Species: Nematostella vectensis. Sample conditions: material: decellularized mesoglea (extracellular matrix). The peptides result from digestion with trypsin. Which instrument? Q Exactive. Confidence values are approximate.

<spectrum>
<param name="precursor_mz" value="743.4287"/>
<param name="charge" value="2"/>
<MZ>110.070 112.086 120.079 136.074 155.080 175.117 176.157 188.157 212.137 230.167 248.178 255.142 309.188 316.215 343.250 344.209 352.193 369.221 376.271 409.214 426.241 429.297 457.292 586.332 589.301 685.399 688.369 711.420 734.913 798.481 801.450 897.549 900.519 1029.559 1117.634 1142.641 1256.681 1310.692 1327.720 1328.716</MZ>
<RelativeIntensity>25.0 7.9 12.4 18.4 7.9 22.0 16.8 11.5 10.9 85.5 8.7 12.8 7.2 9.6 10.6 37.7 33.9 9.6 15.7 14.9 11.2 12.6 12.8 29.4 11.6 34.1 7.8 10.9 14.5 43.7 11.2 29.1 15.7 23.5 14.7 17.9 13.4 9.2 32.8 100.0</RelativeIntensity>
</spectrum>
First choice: (+229.16)-NIEVLVYGPPR (confident, 99%)
Modified residues: a TMT 6/10/11-plex tag on the N-terminus | Molecular formula: C66[13C]4H113N16[15N]O18 | Calculated monoisotopic mass: 1484.8554 Da | Backbone bonds with an ion: 9 of 10 | Order not shown by the fragments: none
Fragment matches: 175.117 -> y1, 369.221 -> y3, 426.241 -> y4, 589.301 -> y5, 688.369 -> y6, 801.450 -> y7, 900.519 -> y8, 1029.559 -> y9, 1142.641 -> y10, 344.209 -> b1, 457.292 -> b2, 586.332 -> b3, 685.399 -> b4, 798.481 -> b5, 897.549 -> b6, 1117.634 -> b8, 255.142 -> y2-NH3, 352.193 -> y3-NH3, 409.214 -> y4-NH3, 316.215 -> a1, 429.297 -> a2, 734.913 -> p-NH3^2, 155.080 -> int. GP, 112.086 -> imm R-NH3, 136.074 -> imm Y, 230.167 -> tag ion